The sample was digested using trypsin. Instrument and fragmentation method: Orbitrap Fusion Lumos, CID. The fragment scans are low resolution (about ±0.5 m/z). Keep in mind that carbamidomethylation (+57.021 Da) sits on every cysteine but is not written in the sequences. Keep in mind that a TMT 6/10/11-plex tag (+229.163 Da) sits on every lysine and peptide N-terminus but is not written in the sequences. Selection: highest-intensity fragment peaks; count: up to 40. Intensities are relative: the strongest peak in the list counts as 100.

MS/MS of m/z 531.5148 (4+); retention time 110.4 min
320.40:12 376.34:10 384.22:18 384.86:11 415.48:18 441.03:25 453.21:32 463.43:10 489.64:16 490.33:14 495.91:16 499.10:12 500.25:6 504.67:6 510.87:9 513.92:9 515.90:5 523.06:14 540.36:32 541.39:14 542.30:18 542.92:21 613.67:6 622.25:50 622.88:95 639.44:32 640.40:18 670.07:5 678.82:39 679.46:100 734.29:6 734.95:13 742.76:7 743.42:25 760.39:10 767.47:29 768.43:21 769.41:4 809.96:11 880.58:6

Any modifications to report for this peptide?
Yes, it has oxidation on M12.

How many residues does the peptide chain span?
15 residues in total.

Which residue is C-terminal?
R = arginine.

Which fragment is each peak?
463.43 (y7^2); 499.10 (y8^2); 542.30 (y9^2); 622.25 (y10^2); 415.48 (y10^3); 678.82 (y11^2); 453.21 (y11^3); 742.76 (y12^2); 495.91 (y12^3); 540.36 (b2); 639.44 (b3); 767.47 (b4); 880.58 (b5); 670.07 (y11-18^2); 541.39 (b2 13C)

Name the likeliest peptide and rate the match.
{"YFVQLCSALEHM(ox)HSR": "99%"}

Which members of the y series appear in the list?
y7, y8, y9, y10, y11 and y12.

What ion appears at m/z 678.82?
m/z: 678.82 | Ion: y11^2 | Description: the last 11 residues (LCSALEHMHSR), charge 2+